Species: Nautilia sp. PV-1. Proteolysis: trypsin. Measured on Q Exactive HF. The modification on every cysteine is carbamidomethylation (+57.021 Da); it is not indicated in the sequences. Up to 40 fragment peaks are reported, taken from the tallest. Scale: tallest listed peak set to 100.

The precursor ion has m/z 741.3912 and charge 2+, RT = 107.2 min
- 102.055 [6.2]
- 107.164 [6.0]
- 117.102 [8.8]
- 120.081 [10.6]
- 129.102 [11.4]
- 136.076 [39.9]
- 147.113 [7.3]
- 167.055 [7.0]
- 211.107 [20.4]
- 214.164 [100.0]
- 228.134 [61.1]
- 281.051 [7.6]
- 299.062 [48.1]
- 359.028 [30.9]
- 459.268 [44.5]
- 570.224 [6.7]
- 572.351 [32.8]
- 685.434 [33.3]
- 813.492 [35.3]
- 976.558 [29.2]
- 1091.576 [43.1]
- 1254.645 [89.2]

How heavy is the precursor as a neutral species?
It is 1480.768 Da, since (m/z − 1.00728) × 2 gives that value.

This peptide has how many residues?
The peptide has 13 residues.

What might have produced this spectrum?
VQYDYQIIGGVAR
Reliability: confident
Other candidates: none in contention

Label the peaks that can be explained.
136.076 (imm Y) | 211.107 (b2-NH3) | 228.134 (b2) | 459.268 (y5) | 572.351 (y6) | 685.434 (y7) | 813.492 (y8) | 976.558 (y9) | 1091.576 (y10) | 1254.645 (y11)

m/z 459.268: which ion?
m/z 459.268 is assigned as y5, that is, the last 5 residues (GGVAR), charge 1+.